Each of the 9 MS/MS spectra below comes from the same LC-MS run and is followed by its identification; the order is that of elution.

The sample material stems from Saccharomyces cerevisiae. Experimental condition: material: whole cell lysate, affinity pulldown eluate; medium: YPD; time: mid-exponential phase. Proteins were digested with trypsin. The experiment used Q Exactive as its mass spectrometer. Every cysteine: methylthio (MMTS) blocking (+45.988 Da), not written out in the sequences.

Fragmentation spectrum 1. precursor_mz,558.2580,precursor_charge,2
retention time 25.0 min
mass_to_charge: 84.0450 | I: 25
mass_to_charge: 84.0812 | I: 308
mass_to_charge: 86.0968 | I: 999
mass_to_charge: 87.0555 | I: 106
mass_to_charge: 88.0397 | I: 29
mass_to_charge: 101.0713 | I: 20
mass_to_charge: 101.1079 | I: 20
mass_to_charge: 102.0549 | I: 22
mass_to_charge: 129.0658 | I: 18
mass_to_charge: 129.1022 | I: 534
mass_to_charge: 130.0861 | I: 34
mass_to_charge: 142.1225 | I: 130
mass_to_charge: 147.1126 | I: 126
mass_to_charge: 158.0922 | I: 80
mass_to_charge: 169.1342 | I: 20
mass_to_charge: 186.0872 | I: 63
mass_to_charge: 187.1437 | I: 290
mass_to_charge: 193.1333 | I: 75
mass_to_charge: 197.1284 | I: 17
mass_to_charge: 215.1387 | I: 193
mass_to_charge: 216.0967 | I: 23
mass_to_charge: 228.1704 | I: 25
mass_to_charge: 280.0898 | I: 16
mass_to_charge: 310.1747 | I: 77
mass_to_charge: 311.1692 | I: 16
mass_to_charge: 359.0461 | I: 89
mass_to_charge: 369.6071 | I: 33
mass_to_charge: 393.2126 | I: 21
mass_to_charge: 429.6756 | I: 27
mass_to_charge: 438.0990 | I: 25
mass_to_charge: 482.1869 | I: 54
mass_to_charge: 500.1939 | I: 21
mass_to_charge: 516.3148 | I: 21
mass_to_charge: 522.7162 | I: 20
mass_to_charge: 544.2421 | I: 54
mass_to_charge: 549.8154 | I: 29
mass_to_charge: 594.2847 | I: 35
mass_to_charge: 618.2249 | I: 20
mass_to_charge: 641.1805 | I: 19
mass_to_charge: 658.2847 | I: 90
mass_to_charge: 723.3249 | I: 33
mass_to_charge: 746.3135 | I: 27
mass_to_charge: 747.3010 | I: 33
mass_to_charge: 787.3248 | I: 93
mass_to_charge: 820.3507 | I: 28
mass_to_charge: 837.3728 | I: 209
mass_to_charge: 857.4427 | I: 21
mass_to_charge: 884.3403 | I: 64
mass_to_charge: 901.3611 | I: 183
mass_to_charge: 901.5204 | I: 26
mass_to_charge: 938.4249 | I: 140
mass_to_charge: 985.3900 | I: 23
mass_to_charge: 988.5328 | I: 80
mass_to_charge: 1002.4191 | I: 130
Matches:
1. ITNENSM[Oxidation]YK [0.99]
What each peak is: 147.1126: y1; 310.1747: y2; 544.2421: y4; 658.2847: y5; 787.3248: y6; 901.3611: y7; 1002.4191: y8; 215.1387: b2; 129.1022: y1-H2O; 130.0861: y1-NH3; 393.2126: y3-CH4SO; 594.2847: y5-CH4SO; 723.3249: y6-CH4SO; 837.3728: y7-CH4SO; 884.3403: y7-NH3; 938.4249: y8-CH4SO; 985.3900: y8-NH3; 197.1284: b2-H2O; 311.1692: b3-H2O; 187.1437: a2; 216.0967: TN internal; 84.0450: immonium E-H2O; 84.0812: immonium K-NH3; 86.0968: immonium L/I; 87.0555: immonium N; 101.1079: immonium K; 102.0549: immonium E

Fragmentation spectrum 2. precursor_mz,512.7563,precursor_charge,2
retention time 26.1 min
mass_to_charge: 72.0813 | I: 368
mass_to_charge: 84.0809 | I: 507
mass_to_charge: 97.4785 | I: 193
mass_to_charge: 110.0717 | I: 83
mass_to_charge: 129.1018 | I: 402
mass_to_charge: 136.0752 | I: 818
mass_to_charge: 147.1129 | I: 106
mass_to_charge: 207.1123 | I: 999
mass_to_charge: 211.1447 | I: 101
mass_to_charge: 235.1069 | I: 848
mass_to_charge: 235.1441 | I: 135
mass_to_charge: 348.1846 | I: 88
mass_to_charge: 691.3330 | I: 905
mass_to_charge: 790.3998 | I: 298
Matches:
1. AYVGANTNSK [0.90]
What each peak is: 147.1129: y1; 348.1846: y3; 691.3330: y7; 790.3998: y8; 235.1069: b2; 129.1018: y1-H2O; 207.1123: a2; 72.0813: immonium V; 84.0809: immonium K-NH3; 136.0752: immonium Y

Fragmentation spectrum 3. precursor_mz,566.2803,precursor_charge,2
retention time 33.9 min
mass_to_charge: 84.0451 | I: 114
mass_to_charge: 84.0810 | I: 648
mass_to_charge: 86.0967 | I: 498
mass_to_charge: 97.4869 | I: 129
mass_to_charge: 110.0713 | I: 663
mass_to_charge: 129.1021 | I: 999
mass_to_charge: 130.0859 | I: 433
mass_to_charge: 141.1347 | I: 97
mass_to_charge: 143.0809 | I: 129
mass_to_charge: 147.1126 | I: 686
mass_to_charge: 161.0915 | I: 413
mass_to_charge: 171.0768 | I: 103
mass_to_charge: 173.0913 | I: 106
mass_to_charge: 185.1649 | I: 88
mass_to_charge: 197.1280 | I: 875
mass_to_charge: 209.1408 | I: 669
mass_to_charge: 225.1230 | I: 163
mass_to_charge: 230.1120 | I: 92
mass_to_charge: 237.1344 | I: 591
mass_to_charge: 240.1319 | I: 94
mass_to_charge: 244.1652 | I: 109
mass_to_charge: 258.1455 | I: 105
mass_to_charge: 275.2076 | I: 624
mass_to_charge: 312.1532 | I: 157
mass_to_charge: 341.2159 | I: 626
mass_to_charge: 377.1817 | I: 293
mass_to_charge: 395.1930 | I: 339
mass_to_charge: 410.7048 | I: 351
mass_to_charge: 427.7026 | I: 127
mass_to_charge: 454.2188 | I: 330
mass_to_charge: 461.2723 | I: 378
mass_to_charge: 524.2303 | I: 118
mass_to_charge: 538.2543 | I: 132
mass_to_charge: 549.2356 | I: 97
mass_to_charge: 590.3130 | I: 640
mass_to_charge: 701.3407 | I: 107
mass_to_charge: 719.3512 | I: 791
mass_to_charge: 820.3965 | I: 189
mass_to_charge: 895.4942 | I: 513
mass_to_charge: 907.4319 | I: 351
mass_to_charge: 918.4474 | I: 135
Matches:
1. [Gln->pyro-Glu]-QISTEEGEKK [0.99]
What each peak is: 147.1126: y1; 275.2076: y2; 461.2723: y4; 590.3130: y5; 719.3512: y6; 820.3965: y7; 410.7048: y7 2+; 907.4319: y8; 454.2188: y8 2+; 225.1230: b2; 312.1532: b3; 129.1021: y1-H2O; 130.0859: y1-NH3; 701.3407: y6-H2O; 395.1930: b4-H2O; 524.2303: b5-H2O; 84.0451: a1; 197.1280: a2; 240.1319: EK-H2O internal; 258.1455: EK internal; 84.0810: immonium K-NH3; 86.0967: immonium L/I

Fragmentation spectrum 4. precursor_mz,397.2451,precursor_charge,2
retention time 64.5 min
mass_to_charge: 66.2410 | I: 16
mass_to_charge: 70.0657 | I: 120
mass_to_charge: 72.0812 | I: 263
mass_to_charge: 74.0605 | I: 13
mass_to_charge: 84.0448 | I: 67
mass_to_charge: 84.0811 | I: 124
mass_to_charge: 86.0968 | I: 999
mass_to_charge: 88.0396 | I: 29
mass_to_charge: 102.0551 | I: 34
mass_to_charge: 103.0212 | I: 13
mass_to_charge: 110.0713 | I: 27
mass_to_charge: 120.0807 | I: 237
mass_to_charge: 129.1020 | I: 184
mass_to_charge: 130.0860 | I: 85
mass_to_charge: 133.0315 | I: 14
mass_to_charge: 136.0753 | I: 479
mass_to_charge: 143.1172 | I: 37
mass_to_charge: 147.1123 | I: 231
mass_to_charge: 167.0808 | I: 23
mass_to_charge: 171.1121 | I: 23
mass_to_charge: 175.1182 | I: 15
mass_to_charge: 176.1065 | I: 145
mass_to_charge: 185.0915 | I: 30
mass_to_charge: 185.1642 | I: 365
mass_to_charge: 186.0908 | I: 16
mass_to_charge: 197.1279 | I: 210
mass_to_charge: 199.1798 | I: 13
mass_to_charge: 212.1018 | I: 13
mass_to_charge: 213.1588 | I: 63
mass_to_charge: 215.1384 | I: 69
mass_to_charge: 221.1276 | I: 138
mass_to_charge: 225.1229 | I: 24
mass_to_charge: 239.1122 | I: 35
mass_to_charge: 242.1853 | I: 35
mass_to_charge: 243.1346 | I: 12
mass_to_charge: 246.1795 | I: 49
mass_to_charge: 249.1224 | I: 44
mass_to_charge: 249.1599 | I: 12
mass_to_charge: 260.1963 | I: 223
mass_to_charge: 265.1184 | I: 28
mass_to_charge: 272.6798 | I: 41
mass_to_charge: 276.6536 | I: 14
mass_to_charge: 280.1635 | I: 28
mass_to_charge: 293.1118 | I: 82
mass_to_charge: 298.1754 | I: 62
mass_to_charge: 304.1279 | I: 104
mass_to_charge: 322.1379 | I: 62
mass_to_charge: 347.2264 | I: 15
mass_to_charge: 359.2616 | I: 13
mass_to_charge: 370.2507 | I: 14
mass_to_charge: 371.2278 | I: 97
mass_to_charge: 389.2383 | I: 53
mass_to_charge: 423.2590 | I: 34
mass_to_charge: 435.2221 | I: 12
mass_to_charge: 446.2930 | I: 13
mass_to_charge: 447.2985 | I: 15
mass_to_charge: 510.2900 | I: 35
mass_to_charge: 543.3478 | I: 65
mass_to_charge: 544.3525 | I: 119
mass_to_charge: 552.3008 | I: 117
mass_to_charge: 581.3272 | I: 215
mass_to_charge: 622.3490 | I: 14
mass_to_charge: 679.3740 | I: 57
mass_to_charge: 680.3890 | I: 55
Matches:
1. LVASYLK [0.99]
What each peak is: 147.1123: y1; 260.1963: y2; 423.2590: y3; 510.2900: y4; 581.3272: y5; 680.3890: y6; 213.1588: b2; 371.2278: b4; 129.1020: y1-H2O; 130.0860: y1-NH3; 242.1853: y2-H2O; 185.1642: a2; 143.1172: VA-CO internal; 171.1121: VA internal; 304.1279: ASY-H2O internal; 322.1379: ASY internal; 435.2221: ASYL internal; 72.0812: immonium V; 84.0811: immonium K-NH3; 86.0968: immonium L/I; 136.0753: immonium Y

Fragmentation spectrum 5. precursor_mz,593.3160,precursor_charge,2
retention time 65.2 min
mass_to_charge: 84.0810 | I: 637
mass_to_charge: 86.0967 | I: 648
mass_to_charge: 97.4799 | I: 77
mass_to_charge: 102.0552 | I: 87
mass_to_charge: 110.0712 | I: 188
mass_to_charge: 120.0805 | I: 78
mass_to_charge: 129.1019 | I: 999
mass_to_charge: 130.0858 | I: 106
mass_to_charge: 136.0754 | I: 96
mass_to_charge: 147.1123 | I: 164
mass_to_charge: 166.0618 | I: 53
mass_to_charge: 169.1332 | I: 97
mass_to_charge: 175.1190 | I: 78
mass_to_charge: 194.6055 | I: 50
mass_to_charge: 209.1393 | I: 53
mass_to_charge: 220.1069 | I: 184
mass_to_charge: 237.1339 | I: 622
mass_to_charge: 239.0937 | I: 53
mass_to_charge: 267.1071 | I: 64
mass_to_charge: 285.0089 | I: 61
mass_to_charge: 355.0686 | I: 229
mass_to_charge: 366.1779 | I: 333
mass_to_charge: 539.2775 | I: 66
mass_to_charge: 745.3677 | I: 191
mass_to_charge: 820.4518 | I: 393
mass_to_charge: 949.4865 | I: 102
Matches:
1. VHEPAISTFGK [0.90]
What each peak is: 147.1123: y1; 539.2775: y5; 820.4518: y8; 949.4865: y9; 237.1339: b2; 366.1779: b3; 129.1019: y1-H2O; 130.0858: y1-NH3; 209.1393: a2; 267.1071: HE internal; 84.0810: immonium K-NH3; 86.0967: immonium L/I; 102.0552: immonium E; 110.0712: immonium H; 120.0805: immonium F

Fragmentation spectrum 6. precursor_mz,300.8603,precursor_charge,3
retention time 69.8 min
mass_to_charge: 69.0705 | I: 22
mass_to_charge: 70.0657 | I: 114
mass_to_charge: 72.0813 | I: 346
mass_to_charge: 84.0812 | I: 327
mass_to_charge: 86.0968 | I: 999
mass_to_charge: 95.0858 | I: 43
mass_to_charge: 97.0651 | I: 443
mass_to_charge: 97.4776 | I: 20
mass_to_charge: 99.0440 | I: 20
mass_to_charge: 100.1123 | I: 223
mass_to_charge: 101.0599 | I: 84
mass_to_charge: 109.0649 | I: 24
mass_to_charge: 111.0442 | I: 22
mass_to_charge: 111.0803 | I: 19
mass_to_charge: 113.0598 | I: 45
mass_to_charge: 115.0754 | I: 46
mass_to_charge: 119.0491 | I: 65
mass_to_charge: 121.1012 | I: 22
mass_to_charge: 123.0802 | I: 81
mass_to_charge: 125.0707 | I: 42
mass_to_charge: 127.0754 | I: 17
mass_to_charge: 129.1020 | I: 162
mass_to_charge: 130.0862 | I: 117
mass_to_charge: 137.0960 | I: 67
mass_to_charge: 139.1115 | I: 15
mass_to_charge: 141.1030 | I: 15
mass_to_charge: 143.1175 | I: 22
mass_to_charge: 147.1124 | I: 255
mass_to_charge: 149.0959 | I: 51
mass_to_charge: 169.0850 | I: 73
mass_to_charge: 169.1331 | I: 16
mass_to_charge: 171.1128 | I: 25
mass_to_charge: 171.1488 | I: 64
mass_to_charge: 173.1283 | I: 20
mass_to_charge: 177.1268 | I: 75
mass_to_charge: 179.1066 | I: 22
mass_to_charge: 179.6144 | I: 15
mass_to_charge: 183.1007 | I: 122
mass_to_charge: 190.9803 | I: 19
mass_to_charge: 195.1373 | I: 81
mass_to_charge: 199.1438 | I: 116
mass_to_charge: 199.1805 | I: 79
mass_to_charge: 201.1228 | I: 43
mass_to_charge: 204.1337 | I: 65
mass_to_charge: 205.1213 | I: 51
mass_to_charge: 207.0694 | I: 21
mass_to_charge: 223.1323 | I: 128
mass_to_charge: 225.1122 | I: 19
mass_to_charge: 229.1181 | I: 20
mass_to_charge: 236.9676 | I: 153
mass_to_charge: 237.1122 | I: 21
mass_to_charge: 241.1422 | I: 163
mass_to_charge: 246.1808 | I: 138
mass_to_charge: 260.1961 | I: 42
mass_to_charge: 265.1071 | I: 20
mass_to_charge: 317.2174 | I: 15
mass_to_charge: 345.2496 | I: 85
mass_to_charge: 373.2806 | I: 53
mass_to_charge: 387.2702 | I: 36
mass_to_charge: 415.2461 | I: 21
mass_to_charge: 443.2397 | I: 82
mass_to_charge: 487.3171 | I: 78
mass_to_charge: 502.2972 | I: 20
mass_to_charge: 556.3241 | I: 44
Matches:
1. KWAGLVVK [0.95]
What each peak is: 147.1124: y1; 246.1808: y2; 345.2496: y3; 173.1283: y3 2+; 443.2397: b4; 556.3241: b5; 129.1020: y1-H2O; 130.0862: y1-NH3; 415.2461: a4; 72.0813: immonium V; 84.0812: immonium K-NH3; 86.0968: immonium L/I

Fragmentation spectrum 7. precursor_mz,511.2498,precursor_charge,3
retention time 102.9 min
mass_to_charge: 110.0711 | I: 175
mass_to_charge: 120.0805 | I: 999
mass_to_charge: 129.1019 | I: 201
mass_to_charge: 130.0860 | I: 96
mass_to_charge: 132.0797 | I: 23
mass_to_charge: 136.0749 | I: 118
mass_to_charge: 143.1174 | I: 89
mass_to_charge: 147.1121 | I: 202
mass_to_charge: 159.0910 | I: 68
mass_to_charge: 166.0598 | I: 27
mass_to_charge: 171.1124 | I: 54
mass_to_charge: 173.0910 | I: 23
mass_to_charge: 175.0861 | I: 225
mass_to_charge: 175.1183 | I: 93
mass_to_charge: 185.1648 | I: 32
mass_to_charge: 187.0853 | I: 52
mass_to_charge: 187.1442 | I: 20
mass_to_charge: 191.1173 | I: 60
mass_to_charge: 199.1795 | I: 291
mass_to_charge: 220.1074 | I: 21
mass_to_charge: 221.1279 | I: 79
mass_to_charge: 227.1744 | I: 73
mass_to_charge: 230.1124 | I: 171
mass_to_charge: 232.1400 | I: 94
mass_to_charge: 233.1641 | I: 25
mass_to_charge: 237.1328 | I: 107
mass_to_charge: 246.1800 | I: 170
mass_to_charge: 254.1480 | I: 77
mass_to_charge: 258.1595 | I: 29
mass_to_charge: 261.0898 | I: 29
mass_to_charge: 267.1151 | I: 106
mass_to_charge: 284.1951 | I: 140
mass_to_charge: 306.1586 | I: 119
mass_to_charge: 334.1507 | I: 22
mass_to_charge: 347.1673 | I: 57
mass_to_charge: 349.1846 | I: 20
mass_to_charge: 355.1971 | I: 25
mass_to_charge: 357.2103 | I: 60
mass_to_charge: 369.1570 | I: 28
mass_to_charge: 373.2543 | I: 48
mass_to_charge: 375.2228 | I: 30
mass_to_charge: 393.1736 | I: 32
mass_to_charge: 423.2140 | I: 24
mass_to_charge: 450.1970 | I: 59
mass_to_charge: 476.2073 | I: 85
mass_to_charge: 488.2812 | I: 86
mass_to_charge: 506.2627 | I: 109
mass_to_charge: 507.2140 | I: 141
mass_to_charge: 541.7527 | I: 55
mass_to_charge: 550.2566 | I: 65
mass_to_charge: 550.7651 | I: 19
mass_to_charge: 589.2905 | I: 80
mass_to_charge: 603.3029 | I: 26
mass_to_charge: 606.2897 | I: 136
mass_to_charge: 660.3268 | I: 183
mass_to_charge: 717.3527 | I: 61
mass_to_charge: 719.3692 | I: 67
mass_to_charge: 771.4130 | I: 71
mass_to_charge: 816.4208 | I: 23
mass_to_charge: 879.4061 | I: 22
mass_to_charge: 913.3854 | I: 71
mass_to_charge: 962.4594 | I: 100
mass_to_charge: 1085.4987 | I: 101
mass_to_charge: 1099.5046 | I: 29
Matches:
1. FWVHNDNLMEVK [0.99]
What each peak is: 147.1121: y1; 246.1800: y2; 375.2228: y3; 506.2627: y4; 962.4594: y8; 1099.5046: y9; 550.2566: y9 2+; 334.1507: b2; 913.3854: b7; 129.1019: y1-H2O; 130.0860: y1-NH3; 357.2103: y3-H2O; 541.7527: y9-NH3 2+; 306.1586: a2; 423.2140: WVH internal; 110.0711: immonium H; 120.0805: immonium F; 159.0910: immonium W

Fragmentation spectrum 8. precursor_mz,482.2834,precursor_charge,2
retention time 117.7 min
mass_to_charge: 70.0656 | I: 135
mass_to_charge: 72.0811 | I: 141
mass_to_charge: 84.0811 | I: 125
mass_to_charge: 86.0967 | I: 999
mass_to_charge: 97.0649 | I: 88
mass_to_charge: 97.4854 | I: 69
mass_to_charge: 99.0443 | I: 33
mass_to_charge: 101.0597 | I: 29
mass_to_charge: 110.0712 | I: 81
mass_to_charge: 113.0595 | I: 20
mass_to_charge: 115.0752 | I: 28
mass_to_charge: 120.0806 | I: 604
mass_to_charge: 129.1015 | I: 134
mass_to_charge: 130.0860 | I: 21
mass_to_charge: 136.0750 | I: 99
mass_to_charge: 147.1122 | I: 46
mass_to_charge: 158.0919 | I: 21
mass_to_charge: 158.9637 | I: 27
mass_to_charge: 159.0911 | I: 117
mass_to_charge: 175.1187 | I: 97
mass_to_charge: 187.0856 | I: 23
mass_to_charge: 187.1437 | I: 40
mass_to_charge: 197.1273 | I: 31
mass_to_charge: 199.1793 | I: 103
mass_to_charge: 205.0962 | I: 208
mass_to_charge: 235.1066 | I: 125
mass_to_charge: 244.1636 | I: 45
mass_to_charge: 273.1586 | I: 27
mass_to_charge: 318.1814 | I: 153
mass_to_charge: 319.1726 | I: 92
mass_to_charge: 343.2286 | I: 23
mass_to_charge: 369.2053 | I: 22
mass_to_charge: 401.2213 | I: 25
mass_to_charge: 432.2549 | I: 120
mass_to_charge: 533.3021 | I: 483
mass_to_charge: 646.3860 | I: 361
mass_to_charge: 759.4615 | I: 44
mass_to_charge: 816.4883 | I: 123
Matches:
1. FGLLTIGSR [0.99]
What each peak is: 175.1187: y1; 319.1726: y3; 432.2549: y4; 533.3021: y5; 646.3860: y6; 759.4615: y7; 816.4883: y8; 205.0962: b2; 318.1814: b3; 158.0919: y1-NH3; 187.0856: b2-H2O; 86.0967: immonium L/I; 120.0806: immonium F

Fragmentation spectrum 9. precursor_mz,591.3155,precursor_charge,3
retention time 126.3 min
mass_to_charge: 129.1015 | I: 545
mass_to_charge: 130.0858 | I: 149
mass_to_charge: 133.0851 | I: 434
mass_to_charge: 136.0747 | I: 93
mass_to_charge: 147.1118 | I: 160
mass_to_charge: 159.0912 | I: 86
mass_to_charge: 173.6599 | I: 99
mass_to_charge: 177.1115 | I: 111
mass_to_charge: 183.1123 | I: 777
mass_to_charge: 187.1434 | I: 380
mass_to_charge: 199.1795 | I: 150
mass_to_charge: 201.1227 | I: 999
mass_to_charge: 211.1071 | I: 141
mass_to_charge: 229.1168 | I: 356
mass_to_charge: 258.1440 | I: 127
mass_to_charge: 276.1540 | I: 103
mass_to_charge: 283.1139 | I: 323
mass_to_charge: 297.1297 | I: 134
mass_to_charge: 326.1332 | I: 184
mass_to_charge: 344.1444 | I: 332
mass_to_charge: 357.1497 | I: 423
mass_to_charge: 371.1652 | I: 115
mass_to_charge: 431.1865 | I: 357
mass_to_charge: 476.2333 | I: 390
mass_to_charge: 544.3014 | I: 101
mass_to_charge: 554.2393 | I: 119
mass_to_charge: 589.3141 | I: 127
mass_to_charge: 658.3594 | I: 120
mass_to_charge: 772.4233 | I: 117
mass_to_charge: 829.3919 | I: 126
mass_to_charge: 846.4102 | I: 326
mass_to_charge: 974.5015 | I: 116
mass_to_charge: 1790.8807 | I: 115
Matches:
1. EVDLDLLKQEIAEEK [0.99]
What each peak is: 147.1118: y1; 276.1540: y2; 476.2333: y4; 589.3141: y5; 846.4102: y7; 974.5015: y8; 544.3014: y9 2+; 658.3594: y11 2+; 772.4233: y13 2+; 229.1168: b2; 344.1444: b3; 129.1015: y1-H2O; 130.0858: y1-NH3; 258.1440: y2-H2O; 829.3919: y7-NH3; 211.1071: b2-H2O; 326.1332: b3-H2O; 554.2393: b5-H2O; 201.1227: a2